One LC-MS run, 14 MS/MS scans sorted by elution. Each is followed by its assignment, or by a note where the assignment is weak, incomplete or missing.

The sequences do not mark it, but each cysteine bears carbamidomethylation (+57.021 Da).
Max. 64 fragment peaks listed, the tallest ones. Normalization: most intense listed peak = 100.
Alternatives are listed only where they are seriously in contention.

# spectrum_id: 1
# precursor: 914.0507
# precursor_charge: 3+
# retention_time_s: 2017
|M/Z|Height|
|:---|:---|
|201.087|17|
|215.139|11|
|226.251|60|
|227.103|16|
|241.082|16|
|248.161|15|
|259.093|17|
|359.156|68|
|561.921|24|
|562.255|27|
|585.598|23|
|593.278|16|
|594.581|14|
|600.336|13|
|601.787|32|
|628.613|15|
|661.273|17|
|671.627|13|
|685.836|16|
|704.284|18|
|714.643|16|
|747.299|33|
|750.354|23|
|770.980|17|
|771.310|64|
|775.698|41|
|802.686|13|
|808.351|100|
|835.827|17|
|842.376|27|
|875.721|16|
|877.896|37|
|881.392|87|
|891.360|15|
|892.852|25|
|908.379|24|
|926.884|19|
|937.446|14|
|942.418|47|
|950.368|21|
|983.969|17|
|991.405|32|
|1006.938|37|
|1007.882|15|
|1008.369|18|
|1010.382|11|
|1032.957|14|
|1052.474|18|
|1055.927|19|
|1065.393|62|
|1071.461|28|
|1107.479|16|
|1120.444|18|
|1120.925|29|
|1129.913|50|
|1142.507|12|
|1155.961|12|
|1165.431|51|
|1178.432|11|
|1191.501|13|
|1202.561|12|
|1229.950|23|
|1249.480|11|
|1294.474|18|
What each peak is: y4 359.156 | y6 600.336 | b10 1165.431 | b20^2 1191.501 | b20-98^2 1142.507 | p-98^3 881.392 | p-17^3 908.379
Peptide call: DS(+79.97)DPPRNSTDTDKSEYHDLKPEGG [0.50] / DSDPPRNS(+79.97)TDTDKSEYHDLKPEGG [0.05]
Too few site-determining ions to place the modification firmly.

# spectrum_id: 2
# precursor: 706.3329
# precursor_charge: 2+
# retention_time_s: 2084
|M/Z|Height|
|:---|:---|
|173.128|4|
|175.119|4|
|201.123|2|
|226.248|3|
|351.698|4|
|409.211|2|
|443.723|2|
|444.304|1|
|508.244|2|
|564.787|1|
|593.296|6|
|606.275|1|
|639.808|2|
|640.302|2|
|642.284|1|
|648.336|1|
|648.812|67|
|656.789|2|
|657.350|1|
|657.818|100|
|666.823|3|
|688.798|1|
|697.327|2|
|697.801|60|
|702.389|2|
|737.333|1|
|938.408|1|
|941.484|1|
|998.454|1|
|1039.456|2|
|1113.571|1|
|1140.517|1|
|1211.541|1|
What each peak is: y1 175.119 | y6 737.333 | y8 938.408 | y9 1039.456 | y11 1211.541 | y11^2 606.275 | b2 201.123 | y9-98 941.484 | y11-98 1113.571 | a2 173.128 | p-98^2 657.350 | p-18^2 697.327
Peptide call: TVTATSNGPS(+79.97)LQR [0.85] / TVTATS(+79.97)NGPSLQR [0.05]
Too few site-determining ions to place the modification firmly.
Precursor mass error: +0.6 ppm; Bond coverage: 5 of 12; Order taken from the database: T1-V2, T3-A4, S6-N7, G8-Q12

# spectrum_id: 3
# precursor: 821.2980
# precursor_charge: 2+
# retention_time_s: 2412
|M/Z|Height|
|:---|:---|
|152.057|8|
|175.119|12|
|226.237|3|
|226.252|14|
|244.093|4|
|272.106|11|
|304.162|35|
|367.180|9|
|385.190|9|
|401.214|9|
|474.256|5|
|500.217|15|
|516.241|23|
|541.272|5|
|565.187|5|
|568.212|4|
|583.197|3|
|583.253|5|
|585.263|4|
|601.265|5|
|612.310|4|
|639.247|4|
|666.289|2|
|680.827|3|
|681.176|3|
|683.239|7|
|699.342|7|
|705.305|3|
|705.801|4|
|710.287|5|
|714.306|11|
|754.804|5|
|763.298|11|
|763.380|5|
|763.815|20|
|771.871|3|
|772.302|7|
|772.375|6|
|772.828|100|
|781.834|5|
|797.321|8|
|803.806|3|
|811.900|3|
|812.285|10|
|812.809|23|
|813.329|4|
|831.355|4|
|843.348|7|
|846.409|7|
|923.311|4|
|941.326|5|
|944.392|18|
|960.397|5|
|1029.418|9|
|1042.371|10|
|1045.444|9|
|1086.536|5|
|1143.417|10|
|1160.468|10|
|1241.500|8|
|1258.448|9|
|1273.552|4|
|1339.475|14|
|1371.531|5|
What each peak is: y1 175.119 | y2 304.162 | y3 401.214 | y4 568.212 | y5 639.247 | y6 710.287 | y7 797.321 | y8 944.392 | b2 244.093 | y5-98 541.272 | y6-98 612.310 | y7-98 699.342 | y8-98 846.409 | b6-17 681.176 | p-98^2 772.302 | p-18^2 812.285
Peptide call: QDTS(+79.97)GEFSAAS(+79.97)PER [0.55] / QDT(+79.97)SGEFSAAS(+79.97)PER [0.40]
Too few site-determining ions to place the modification firmly.

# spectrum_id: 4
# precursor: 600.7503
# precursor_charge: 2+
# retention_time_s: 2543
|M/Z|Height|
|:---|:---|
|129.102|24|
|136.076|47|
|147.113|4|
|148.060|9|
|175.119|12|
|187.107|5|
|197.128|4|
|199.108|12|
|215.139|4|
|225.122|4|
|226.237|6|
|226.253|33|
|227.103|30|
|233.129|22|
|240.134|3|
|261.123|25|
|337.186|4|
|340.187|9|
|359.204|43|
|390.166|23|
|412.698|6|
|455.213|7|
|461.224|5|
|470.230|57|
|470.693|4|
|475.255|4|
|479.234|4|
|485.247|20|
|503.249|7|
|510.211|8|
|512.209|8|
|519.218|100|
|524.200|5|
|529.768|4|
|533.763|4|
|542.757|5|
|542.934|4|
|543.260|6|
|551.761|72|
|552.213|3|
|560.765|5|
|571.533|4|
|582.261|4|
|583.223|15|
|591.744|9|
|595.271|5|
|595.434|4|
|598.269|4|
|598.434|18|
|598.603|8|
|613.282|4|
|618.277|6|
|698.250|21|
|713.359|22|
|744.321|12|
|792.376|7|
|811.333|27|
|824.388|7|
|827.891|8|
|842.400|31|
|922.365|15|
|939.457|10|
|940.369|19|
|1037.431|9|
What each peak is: y1 175.119 | y3 359.204 | y5 583.223 | y6 698.250 | y7 811.333 | y8 940.369 | y8^2 470.693 | y9 1037.431 | y9^2 519.218 | b2 261.123 | b3 390.166 | b4 503.249 | b5 618.277 | y7-98 713.359 | y8-98 842.400 | y8-18 922.365 | y9-98 939.457 | y9-98^2 470.230 | y9-18^2 510.211 | b7-98 744.321 | a2 233.129 | a4 475.255 | p-98^2 551.761 | p-18^2 591.744 | internal-PE-28 199.108 | internal-PE 227.103 | internal-PEL 340.187 | internal-PELD 455.213 | Imm-Y 136.076
Peptide call: YPELDGS(+79.97)PSR [0.98]
Precursor mass error: +0.1 ppm; Bond coverage: 7 of 9; Order taken from the database: G6-S7, P8-S9

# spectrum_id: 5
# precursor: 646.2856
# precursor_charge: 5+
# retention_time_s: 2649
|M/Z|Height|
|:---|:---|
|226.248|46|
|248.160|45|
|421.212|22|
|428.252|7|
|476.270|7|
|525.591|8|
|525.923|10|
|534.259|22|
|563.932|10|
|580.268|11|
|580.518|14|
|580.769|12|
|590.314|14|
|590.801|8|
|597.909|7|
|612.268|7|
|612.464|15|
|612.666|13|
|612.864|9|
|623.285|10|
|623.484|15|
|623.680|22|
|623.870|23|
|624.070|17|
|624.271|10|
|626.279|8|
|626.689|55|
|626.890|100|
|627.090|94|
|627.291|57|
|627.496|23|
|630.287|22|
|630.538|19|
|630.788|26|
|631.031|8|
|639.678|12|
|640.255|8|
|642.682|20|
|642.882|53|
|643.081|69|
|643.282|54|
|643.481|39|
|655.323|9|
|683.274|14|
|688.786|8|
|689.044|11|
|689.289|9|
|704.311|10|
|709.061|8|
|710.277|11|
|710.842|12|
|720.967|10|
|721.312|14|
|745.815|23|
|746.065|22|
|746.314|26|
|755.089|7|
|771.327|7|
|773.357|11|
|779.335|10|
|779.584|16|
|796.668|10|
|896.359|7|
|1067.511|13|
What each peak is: y2 248.160 | y4 476.270 | y5 590.314 | y7^2 421.212 | y9 1067.511 | y9^2 534.259 | y10^2 590.801 | y11^2 655.323 | y13^3 525.591 | y14^3 563.932 | y19^3 773.357 | y25^5 612.268 | b4 428.252 | b6 710.277 | b16^3 640.255 | b17^3 683.274 | b18^3 720.967 | y12-17^2 710.842 | p-98^5 626.689 | p-18^5 642.682 | p-17^5 642.882 | y13^3 13C 525.923 | y25^5 13C 612.464 | y25^5 13C2 612.666 | y25^5 13C3 612.864 | p-98^5 13C 626.890 | p-98^5 13C2 627.090 | p-98^5 13C3 627.291 | p-17^5 13C 643.081 | p-17^5 13C2 643.282 | p-17^5 13C3 643.481
Peptide call: LGKES(+79.97)DAEPDRMEDHQELPENHNVETK [0.90]
Precursor mass error: +1.3 ppm; Bond coverage: 13 of 26; Order taken from the database: L1-G2, K3-E4, S5-D6, A7-E8, P9-E13, H15-Q16, P19-E20, N21-H22, V24-E25, T26-K27

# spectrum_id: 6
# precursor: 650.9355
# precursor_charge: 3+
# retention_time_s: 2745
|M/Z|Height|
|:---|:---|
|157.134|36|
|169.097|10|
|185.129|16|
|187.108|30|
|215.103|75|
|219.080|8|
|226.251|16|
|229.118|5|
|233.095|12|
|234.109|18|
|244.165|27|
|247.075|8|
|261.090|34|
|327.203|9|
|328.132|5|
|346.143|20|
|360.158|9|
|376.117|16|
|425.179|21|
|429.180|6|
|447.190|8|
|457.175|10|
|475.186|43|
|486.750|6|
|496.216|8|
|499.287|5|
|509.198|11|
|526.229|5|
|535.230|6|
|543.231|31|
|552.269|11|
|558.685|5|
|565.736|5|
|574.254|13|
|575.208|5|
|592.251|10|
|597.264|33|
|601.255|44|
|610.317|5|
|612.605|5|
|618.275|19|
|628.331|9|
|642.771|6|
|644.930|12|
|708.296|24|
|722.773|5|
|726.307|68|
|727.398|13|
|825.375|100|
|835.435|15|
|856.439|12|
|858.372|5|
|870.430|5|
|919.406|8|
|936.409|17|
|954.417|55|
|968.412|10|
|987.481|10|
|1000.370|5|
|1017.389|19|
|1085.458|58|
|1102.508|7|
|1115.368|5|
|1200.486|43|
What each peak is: y7 835.435 | y8^2 486.750 | b9^2 558.685 | b12^2 722.773 | y15-98^2 858.372 | p-98^3 618.275 | p-18^3 644.930
Peptide call: HS(+79.97)DDDLESHSLQCSIK [0.50] / HSDDDLES(+79.97)HSLQCSIK [0.15] / YNGGSSTTESACGDKCTR [0.10]

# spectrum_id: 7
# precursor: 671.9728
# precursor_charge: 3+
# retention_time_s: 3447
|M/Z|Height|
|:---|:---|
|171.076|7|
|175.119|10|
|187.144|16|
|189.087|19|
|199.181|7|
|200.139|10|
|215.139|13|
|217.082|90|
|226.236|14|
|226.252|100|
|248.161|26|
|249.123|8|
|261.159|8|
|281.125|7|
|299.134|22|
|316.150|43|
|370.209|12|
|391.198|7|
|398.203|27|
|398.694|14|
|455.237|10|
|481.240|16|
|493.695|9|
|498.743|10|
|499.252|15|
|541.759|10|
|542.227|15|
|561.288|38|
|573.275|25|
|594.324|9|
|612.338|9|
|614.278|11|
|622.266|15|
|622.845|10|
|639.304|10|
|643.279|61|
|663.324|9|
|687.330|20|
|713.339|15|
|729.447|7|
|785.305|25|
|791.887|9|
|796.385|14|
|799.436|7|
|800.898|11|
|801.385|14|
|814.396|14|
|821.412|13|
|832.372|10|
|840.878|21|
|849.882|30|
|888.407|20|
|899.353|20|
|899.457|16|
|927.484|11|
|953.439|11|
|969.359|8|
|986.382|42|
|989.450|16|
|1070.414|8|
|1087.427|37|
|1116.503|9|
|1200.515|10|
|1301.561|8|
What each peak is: y2 248.161 | y5 561.288 | y7 785.305 | y8 899.353 | y9 986.382 | y9^2 493.695 | y10 1087.427 | y11 1200.515 | y12 1301.561 | y16^2 849.882 | b2 217.082 | b3 316.150 | b6 614.278 | b8 814.396 | b9 927.484 | y7-98 687.330 | y9-98 888.407 | y9-17 969.359 | y10-98 989.450 | y16-98^2 800.898 | y16-18^2 840.878 | b8-18 796.385 | a2 189.087 | internal-TL-28 187.144 | internal-TL 215.139 | internal-PSN-18 281.125 | internal-PSN 299.134 | internal-VPSN 398.203 | internal-PSNVT 499.252 | internal-PSNVTL 612.338
Peptide call: TDVPSNVTLTSNGS(+79.97)PSETK [0.99]
Precursor mass error: +1.3 ppm; Bond coverage: 11 of 18; Order taken from the database: T1-D2, P4-N6, G13-S14, P15-E17, T18-K19

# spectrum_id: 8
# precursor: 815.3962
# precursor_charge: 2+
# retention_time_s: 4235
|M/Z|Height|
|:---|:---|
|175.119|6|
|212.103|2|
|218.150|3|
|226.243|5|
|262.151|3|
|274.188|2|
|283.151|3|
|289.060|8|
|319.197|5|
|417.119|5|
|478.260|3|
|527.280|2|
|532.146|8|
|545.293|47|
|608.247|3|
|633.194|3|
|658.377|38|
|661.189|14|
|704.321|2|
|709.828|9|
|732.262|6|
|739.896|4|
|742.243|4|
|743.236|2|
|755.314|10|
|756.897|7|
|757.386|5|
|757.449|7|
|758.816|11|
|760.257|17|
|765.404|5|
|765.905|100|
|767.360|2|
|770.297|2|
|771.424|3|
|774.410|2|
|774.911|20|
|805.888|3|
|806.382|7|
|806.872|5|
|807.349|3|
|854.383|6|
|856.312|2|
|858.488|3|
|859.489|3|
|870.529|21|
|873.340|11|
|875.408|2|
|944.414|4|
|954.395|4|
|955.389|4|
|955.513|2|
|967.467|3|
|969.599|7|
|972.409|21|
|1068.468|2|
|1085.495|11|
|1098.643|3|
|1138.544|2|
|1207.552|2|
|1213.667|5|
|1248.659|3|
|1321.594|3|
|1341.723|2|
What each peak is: y1 175.119 | y2 262.151 | y7 873.340 | y8 972.409 | y9 1085.495 | b5 545.293 | b6 658.377 | b7 757.449 | y7-17 856.312 | y8-18 954.395 | y8-17 955.389 | y9-17 1068.468 | b5-18 527.280 | p-18^2 806.382 | p-17^2 806.872
Peptide call: EVTKSIVEAAPY(+79.97)SR [0.85]
Precursor mass error: -2.0 ppm; Bond coverage: 5 of 13; Order taken from the database: E1-S5, E8-Y12

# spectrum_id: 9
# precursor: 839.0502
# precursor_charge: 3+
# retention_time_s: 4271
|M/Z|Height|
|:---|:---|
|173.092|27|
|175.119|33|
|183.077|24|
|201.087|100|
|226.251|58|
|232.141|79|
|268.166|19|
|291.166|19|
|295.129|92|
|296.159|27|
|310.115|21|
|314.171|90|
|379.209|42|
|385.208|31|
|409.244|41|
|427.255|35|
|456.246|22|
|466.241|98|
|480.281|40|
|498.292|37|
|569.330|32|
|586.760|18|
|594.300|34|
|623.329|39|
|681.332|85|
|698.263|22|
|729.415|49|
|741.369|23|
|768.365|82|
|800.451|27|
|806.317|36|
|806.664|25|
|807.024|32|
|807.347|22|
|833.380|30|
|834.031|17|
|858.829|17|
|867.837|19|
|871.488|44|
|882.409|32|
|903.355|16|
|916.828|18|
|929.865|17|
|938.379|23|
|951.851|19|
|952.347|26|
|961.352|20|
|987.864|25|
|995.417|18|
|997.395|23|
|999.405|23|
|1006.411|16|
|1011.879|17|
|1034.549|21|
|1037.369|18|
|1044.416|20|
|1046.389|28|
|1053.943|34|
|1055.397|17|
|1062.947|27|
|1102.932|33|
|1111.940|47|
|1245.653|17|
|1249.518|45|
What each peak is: y3 291.166 | y7 729.415 | y8 800.451 | y9 871.488 | y10 1034.549 | y12 1245.653 | y12^2 623.329 | b3 310.115 | b6-17 681.332 | b11-98^2 586.760 | p-17^3 833.380
Peptide call: DGHFLKTSCGS(+79.97)PNYAAPEVISGK [0.60] / DGHFLKTS(+79.97)CGSPNYAAPEVISGK [0.20] / DGHFLKT(+79.97)SCGSPNYAAPEVISGK [0.05]
Too few site-determining ions to place the modification firmly.

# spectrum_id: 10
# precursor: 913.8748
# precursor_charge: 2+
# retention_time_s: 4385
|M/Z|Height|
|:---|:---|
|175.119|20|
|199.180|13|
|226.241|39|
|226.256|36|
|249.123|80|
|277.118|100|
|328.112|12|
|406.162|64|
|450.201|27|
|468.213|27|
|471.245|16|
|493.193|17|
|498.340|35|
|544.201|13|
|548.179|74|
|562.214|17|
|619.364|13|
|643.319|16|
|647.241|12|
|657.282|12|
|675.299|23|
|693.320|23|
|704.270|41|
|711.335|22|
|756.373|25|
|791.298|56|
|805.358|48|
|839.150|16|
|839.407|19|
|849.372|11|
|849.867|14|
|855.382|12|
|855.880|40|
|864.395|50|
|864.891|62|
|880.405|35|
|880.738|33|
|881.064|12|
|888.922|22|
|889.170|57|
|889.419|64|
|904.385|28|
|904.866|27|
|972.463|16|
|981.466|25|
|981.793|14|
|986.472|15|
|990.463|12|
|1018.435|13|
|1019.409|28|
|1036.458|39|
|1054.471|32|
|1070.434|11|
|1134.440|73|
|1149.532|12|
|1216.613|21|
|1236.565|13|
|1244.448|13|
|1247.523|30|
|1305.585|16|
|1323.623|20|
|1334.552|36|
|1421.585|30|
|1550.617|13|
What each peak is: y4 548.179 | y5 647.241 | y6 704.270 | y7 791.298 | y8 904.385 | y9 1019.409 | y10 1134.440 | y11 1247.523 | y12 1334.552 | y13 1421.585 | y14 1550.617 | b2 277.118 | b3 406.162 | b4 493.193 | y4-98 450.201 | y10-64 1070.434 | y13-98 1323.623 | b5-18 562.214 | b6-18 675.299 | b9-18 1018.435 | a2 249.123 | p-98^2 864.891 | p-18^2 904.866
Peptide call: FEESSIDDLSGVSM(+15.99)S(+79.97)K [0.90] / FEESSIDDLSGVS(+79.97)M(+15.99)SK [0.10]
Too few site-determining ions to place the modification firmly.
Precursor mass error: +1.2 ppm; Bond coverage: 11 of 15; Order taken from the database: F1-E2, S13-K16

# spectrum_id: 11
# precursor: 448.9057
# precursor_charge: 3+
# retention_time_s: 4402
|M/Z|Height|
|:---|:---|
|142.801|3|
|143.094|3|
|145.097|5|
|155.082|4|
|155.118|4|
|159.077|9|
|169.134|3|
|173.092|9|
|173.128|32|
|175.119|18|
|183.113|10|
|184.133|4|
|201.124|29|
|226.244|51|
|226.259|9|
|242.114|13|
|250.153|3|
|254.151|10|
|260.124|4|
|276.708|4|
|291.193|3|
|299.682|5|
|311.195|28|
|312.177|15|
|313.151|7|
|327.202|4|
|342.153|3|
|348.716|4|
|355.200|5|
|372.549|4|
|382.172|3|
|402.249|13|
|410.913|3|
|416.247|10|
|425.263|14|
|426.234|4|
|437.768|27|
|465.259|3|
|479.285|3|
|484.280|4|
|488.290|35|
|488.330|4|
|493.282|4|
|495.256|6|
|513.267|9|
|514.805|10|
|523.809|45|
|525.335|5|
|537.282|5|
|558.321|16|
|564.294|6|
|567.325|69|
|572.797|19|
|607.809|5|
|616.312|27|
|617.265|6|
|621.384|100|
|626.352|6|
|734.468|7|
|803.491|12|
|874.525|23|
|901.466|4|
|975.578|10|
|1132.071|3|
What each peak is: y1 175.119 | y2 312.177 | y3 425.263 | y5 621.384 | y5^2 311.195 | y6 734.468 | y7 901.466 | y9^2 537.282 | y10^2 572.797 | y11^2 616.312 | b2 201.124 | y7-98 803.491 | y7-98^2 402.249 | y8-98 874.525 | y8-98^2 437.768 | y9-98 975.578 | y9-98^2 488.290 | y10-98^2 523.809 | y11-98^2 567.325 | b2-18 183.113 | b3-18 254.151 | b4-18 355.200 | b5-18 426.234 | b6-98 513.267 | b7-98 626.352 | a2 173.128 | p-98^3 416.247 | internal-AT-28 145.097 | internal-AT-18 155.082 | internal-SA 159.077 | internal-AT 173.092 | internal-SAT-18 242.114 | internal-SAT 260.124
Peptide call: ISATAS(+79.97)LPVLHR [0.99]
Precursor mass error: -0.7 ppm; Bond coverage: 9 of 11; Order taken from the database: T4-A5, P8-V9

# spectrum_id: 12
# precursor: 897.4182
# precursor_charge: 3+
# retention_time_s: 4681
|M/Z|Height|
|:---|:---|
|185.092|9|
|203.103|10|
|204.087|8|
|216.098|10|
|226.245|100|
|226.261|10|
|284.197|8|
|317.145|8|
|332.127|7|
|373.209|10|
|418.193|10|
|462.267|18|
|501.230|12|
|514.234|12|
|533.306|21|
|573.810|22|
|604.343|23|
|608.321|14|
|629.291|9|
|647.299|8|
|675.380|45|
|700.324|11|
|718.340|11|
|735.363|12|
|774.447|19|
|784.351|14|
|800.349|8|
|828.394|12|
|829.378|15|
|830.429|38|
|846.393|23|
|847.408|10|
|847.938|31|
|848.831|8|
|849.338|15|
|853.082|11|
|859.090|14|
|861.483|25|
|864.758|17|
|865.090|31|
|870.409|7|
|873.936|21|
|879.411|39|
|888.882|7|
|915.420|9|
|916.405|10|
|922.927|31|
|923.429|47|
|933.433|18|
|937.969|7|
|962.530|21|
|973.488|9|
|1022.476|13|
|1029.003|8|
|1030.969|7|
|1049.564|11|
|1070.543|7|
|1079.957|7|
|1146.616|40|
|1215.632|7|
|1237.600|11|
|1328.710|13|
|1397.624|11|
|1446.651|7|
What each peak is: y4 462.267 | y5 533.306 | y6 604.343 | y7 675.380 | y8 774.447 | y9 861.483 | y10 962.530 | y11 1049.564 | y12 1146.616 | y12^2 573.810 | y17^2 879.411 | y18^2 922.927 | y20^2 1022.476 | b2 203.103 | b3 317.145 | b4 418.193 | b6 647.299 | b7 718.340 | b8 846.393 | b9 933.433 | y13-98 1215.632 | y13-98^2 608.321 | y14-98 1328.710 | y17-98^2 830.429 | y17-64^2 847.408 | y17-18^2 870.409 | y18-98^2 873.936 | y19-98^2 937.969 | y20-98^2 973.488 | b2-18 185.092 | b5-18 501.230 | b6-18 629.291 | b7-18 700.324 | b8-18 828.394 | b8-17 829.378 | b9-18 915.420 | b9-17 916.405 | b14-98 1446.651 | p-98^3 864.758 | internal-TN 216.098 | internal-PSM(+15.99) 332.127 | p-98^3 13C 865.090 | y18^2 13C 923.429
Peptide call: TTNTTQAQSPSM(+15.99)LS(+79.97)PSTSVAAASSLR [0.98]
Precursor mass error: +2.3 ppm; Bond coverage: 16 of 25; Order taken from the database: T5-Q6, P10-S14, S23-R26

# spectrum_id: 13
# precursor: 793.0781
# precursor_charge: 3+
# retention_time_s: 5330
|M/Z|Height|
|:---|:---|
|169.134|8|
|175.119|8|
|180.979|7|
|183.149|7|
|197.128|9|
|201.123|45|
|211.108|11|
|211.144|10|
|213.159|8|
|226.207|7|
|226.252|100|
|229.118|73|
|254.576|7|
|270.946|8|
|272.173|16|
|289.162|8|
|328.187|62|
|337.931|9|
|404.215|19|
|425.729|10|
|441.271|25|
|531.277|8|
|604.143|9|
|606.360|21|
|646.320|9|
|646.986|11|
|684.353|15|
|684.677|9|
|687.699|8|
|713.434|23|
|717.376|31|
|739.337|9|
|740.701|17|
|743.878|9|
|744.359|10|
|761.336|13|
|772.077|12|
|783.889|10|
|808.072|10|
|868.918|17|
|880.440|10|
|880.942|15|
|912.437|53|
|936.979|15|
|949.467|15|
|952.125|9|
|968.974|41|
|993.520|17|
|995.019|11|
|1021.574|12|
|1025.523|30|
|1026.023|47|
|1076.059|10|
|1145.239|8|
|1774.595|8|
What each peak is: y1 175.119 | y2 289.162 | y6 713.434 | y16^2 868.918 | y17^2 912.437 | y18^2 968.974 | y19^2 1025.523 | b2 229.118 | b3 328.187 | b4 441.271 | b14^2 684.353 | y17-64^2 880.440 | y18-64^2 936.979 | y19-64^2 993.520 | b2-18 211.108 | b15-18^2 743.878 | a2 201.123 | internal-PL-28 183.149 | internal-PL 211.144 | internal-LV 213.159 | y17-64^2 13C 880.942 | y19^2 13C 1026.023
Peptide call: DLVILSGGHTIGM(+15.99)GHCPLLTNR [0.90]
Precursor mass error: +3.5 ppm; Bond coverage: 9 of 21; Order taken from the database: D1-L2, G7-G14, H15-C16, P17-T20

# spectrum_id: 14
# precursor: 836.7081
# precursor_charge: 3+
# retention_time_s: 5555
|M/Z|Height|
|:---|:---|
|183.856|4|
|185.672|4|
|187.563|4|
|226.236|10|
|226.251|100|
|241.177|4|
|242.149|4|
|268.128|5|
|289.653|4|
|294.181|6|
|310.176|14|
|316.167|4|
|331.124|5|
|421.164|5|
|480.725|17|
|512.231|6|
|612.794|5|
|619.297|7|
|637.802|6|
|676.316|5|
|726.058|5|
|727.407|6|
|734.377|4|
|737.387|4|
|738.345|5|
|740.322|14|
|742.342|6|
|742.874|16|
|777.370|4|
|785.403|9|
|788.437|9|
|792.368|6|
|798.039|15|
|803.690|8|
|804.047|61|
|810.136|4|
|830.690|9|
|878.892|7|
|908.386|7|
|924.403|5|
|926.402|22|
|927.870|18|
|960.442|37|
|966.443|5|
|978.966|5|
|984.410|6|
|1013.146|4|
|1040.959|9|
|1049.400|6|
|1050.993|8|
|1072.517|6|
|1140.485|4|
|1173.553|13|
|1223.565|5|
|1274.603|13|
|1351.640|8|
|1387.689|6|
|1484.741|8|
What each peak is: y2 310.176 | y8 960.442 | y8^2 480.725 | y11 1173.553 | y12 1274.603 | y12^2 637.802 | y13 1387.689 | y14 1484.741 | y14^2 742.874 | y18^2 978.966 | b3-98 268.128 | b8-98 740.322 | b9-98 926.402 | b14-98 1351.640 | b21-98^2 1050.993 | p-98^3 804.047
Peptide call: T(+79.97)PSGESAQWPLTGGVPSHVDDYK [0.75] / TPS(+79.97)GESAQWPLTGGVPSHVDDYK [0.10]
Too few site-determining ions to place the modification firmly.

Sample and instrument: This sample is of Arabidopsis thaliana origin. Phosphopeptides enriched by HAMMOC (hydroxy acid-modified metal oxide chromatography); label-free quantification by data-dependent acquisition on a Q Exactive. Sample details: strain: Col-0; genotype: wild type; material: root; treatment: abscisic acid (ABA); dose: 50 µM; time: 0 min; extract: phosphopeptide enrichment (HAMMOC). Digestion: trypsin. Fragmentation: HCD; instrument: Q Exactive.